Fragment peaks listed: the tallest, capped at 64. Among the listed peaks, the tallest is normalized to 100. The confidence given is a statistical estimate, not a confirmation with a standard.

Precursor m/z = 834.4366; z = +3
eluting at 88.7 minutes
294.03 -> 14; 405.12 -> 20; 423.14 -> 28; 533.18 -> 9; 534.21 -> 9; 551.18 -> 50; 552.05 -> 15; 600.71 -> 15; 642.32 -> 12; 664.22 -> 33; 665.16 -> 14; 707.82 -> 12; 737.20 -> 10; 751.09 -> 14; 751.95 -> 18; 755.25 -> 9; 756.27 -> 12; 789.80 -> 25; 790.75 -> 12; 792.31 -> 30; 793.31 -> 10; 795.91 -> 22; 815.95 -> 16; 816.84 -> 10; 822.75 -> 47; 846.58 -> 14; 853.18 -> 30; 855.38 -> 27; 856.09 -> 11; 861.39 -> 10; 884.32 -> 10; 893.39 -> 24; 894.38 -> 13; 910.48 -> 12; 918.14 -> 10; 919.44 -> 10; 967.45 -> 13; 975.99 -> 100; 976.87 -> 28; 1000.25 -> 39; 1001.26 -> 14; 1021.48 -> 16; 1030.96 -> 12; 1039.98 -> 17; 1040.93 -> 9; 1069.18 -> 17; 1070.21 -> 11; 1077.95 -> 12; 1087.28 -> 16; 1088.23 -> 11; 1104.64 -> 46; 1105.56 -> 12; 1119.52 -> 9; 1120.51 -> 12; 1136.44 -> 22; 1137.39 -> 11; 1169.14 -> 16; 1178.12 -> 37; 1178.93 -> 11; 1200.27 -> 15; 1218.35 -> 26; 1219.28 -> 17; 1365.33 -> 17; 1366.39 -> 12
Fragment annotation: 1021.48 is y8+; 1136.44 is y9+ +D; 855.38 is y14++; 884.32 is y15++ +G; 919.44 is y16++ +A; 1087.28 is y19++ +M[+15.9949]TS; 664.22 is b6+; 792.31 is b8+ +AG; 1218.35 is b12+; 822.75 is b15++ +FDY; 1178.12 is b21++; 600.71 is b12-H2O++; 1169.14 is b21-H2O++; 642.32 is y10++ or y5-H2O+; 665.16 is b6+ 13C; 793.31 is b8+ 13C; 1137.39 is y9+ 13C; 1219.28 is b12+ 13C
Candidate: VTKM[+15.9949]TSAGEIIAFDYTPLITWK
Assignment confidence: 0.90
PTMs: oxidation on M4 | Elemental formula: C116H181N25O34S | Matched intensity: 30% | Cleavages seen: 9 of 21 | Precursor neutral mass: 2500.288 Da

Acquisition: Enzyme: trypsin. Fragmentation type: CID. Expect fragment mass errors of up to 0.5 m/z.